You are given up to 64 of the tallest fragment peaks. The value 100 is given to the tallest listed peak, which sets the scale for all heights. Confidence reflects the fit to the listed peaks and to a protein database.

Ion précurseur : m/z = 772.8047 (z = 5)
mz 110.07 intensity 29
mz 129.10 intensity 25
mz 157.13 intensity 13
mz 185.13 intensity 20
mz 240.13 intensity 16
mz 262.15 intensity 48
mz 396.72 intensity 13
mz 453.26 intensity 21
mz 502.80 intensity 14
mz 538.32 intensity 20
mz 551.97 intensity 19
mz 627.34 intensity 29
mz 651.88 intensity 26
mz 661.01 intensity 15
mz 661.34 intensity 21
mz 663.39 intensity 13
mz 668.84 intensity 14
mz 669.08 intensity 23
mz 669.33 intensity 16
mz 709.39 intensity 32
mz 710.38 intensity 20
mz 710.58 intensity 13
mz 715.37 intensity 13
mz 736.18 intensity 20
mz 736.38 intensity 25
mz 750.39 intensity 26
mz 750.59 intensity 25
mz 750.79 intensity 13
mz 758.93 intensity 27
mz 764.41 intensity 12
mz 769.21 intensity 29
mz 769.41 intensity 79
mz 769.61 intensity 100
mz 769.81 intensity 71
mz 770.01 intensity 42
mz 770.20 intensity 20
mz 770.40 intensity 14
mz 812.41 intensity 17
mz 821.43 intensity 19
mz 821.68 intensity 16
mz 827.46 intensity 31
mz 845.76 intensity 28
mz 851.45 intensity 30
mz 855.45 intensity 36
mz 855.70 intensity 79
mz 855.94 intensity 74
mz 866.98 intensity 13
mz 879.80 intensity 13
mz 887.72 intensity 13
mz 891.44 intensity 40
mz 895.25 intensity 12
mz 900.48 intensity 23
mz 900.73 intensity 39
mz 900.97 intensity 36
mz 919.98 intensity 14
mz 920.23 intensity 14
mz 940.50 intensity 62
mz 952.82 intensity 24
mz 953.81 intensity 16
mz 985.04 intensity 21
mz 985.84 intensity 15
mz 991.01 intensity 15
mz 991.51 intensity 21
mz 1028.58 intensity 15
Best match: LAEKHNVLVALHTDHC(pam)QPEHVDTFLRPLIAESR
Certainty: 35%
Other possibilities: nothing close
Observed mass: 3858.987 Da
Marked peaks: 262.15 = y2; 651.88 = y11^2+; 709.39 = y12^2+; 758.93 = y13^2+; 827.46 = y14^2+; 551.97 = y14^3+; 940.50 = y16^2+; 627.34 = y16^3+; 845.76 = y21^3+; 891.44 = y22^3+; 952.82 = y24^3+; 985.84 = y25^3+; 185.13 = b2; 396.72 = b7^2+; 453.26 = b8^2+; 502.80 = b9^2+; 538.32 = b10^2+; 663.39 = b12^2+; 991.01 = b17^2+; 661.01 = b17^3+; 736.38 = b19^3+; 157.13 = a2; 769.21 = parent-H2O^5+; 769.41 = parent-NH3^5+; 110.07 = immonium H; 661.34 = b17^3+ isotope; 769.61 = parent-NH3^5+ isotope; 769.81 = parent-NH3^5+ 2nd isotope; 770.01 = parent-NH3^5+ 3rd isotope; 991.51 = b17^2+ isotope

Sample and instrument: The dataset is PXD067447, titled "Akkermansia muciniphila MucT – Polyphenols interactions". Species: Akkermansia muciniphila ATCC BAA-835. Conditions of this sample: strain: MucT (ATCC BAA-835); material: cells; medium: basal medium; treatment: vehicle control; time: 12 h. For digestion, trypsin was used. Data were collected with HCD fragmentation on Orbitrap Exploris 480.